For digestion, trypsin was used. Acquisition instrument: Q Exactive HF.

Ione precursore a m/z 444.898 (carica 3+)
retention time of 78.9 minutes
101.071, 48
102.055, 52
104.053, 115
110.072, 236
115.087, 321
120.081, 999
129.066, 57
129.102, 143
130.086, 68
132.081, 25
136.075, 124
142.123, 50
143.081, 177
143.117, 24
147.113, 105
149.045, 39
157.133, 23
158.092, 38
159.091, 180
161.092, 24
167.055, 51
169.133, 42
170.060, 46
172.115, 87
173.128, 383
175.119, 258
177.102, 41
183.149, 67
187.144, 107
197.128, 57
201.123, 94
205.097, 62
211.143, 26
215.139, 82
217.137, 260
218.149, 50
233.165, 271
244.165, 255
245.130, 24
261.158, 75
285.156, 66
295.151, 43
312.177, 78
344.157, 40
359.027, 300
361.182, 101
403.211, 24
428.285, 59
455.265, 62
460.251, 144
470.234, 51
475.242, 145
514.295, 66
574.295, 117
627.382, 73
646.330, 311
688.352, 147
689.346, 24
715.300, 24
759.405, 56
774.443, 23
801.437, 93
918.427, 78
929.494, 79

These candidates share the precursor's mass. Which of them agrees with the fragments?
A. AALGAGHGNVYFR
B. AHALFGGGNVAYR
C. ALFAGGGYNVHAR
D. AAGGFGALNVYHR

D, which is AAGGFGALNVYHR. How many b and y ions does each candidate match? 3 for A, 1 for B, 3 for C and 7 for D.

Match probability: 0.99
Peak assignments: 175.119 y1; 312.177 y2; 475.242 y3; 688.352 y5; 801.437 y6; 929.494 y8; 143.081 b2; 158.092 y1-NH3; 295.151 y2-NH3; 115.087 a2; 110.072 immonium H; 120.081 immonium F; 136.075 immonium Y